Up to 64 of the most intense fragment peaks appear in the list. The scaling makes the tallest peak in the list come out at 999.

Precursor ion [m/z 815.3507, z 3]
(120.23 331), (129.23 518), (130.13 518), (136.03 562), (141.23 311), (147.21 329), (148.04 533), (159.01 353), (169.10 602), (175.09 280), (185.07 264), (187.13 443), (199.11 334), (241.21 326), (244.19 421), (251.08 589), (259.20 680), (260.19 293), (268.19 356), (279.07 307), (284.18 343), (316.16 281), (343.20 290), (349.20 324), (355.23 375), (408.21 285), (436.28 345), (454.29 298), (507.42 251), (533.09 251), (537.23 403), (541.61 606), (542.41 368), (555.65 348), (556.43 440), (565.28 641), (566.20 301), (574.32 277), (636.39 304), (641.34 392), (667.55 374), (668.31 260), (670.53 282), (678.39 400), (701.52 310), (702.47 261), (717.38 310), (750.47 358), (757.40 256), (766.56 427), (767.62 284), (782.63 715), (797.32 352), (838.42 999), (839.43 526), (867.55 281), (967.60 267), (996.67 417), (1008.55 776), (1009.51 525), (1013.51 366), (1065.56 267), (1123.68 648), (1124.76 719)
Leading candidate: APVSVSC(cam)GGES(ph)PLDGIC(cam)LSESDK
Match probability: 90%
Competing matches: APVSVS(ph)C(cam)GGESPLDGIC(cam)LSESDK - 10%
The doubt is over which residue is modified.
Calculated monoisotopic mass: 2443.0284 Da
Error: +0.8 ppm
Explained intensity: 40%
Bonds covered: 13 of 22
Source protein: Transforming acidic coiled-coil-containing protein 1 (TACC1, O75410)
Protein positions: 581-603
Measured neutral mass: 2443.030 Da
Ion assignments (first sequence):
(120.23 331) ?, (129.23 518) ?, (130.13 518) ?, (136.03 562) ?, (141.23 311) a2, (147.21 329) y1, (148.04 533) ?, (159.01 353) ?, (169.10 602) b2, (175.09 280) y3++, (185.07 264) ?, (187.13 443) ?, (199.11 334) ?, (241.21 326) ?, (244.19 421) ?, (251.08 589) ?, (259.20 680) ?, (260.19 293) ?, (268.19 356) b3, (279.07 307) ?, (284.18 343) ?, (316.16 281) ?, (343.20 290) ?, (349.20 324) y3, (355.23 375) b4, (408.21 285) b9++, (436.28 345) b5-H2O, (454.29 298) b5, (507.42 251) b11-H3PO4++, (533.09 251) ?, (537.23 403) ?, (541.61 606) ?, (542.41 368) ?, (555.65 348) ?, (556.43 440) b11++, (565.28 641) y5, (566.20 301) y5 iso1, (574.32 277) ?, (636.39 304) ?, (641.34 392) ?, (667.55 374) y12++, (668.31 260) ?, (670.53 282) ?, (678.39 400) y6, (701.52 310) ?, (702.47 261) ?, (717.38 310) ?, (750.47 358) ?, (757.40 256) ?, (766.56 427) ?, (767.62 284) ?, (782.63 715) parent-H3PO4+++, (797.32 352) ?, (838.42 999) y7, (839.43 526) y7 iso1, (867.55 281) ?, (967.60 267) ?, (996.67 417) ?, (1008.55 776) y9, (1009.51 525) y9 iso1, (1013.51 366) b11-H3PO4, (1065.56 267) ?, (1123.68 648) y10, (1124.76 719) ?

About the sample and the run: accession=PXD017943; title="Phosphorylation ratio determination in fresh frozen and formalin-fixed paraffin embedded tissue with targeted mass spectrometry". The biological source of the sample is Homo sapiens. Conditions of this sample: material: fresh frozen brain tissue; clinical group: normal brain. Data were collected on Orbitrap Fusion Lumos. Low-resolution MS/MS; allow 0.5 m/z on fragment masses.